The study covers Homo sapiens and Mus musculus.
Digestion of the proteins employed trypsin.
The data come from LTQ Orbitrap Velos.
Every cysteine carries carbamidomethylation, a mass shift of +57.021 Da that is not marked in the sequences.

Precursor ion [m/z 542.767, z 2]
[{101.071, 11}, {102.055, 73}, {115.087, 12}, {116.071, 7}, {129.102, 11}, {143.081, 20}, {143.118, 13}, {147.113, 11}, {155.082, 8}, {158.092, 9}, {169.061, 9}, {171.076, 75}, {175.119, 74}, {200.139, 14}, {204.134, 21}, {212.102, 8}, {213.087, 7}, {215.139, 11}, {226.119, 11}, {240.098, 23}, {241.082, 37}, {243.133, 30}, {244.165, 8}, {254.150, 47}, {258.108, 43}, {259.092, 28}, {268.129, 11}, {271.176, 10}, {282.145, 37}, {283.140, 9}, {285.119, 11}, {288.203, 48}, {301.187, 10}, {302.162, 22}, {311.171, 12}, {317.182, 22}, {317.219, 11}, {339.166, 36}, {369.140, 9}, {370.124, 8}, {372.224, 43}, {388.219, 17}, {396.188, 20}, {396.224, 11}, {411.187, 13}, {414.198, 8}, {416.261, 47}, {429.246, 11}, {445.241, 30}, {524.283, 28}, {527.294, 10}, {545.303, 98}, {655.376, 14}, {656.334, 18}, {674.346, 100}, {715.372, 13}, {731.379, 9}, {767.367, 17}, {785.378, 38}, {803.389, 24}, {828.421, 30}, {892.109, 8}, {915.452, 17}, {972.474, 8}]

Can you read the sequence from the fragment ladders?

From precursor m/z 542.767 and charge 2+, the neutral mass comes to 1083.519 Da.

y series, reading in from the C-terminus, initial value water plus a proton (19.018):
y1 175.119: +156.101 = R
y2 288.203: +113.084 = L/I
y3 416.261: +128.058 = Q
y4 545.303: +129.042 = E
y5 674.346: +129.043 = E
y6 803.389: +129.043 = E
From the end of the y ladder to the whole peptide (MH+): 281.14 = an unassigned stretch

b series read N-terminus first; origin at a proton (1.007):
b? 169.061: +168.054 = an unassigned stretch
b? 282.145: +113.084 = L/I
b? 411.187: +129.042 = E

That gives <gap 168.054>LEEEQLR; these steps do not settle the rest. Mass does not tell L from I, so L stands for either.

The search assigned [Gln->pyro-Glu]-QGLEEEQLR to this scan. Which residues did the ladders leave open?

[Gln->pyro-Glu]-QG accounts for the 168.054 gap (calc. 168.053).
Whole peptide: calculated 1083.520 Da, measured 1083.519.

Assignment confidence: 0.99
Peak assignments: 101.07 is immonium Q; 102.06 is immonium E; 158.09 is y1-NH3; 169.06 is b2; 175.12 is y1; 254.15 is a3; 271.18 is y2-NH3; 282.15 is b3; 288.20 is y2; 411.19 is b4; 416.26 is y3; 527.29 is y4-H2O; 545.30 is y4; 656.33 is y5-H2O; 674.35 is y5; 785.38 is y6-H2O; 803.39 is y6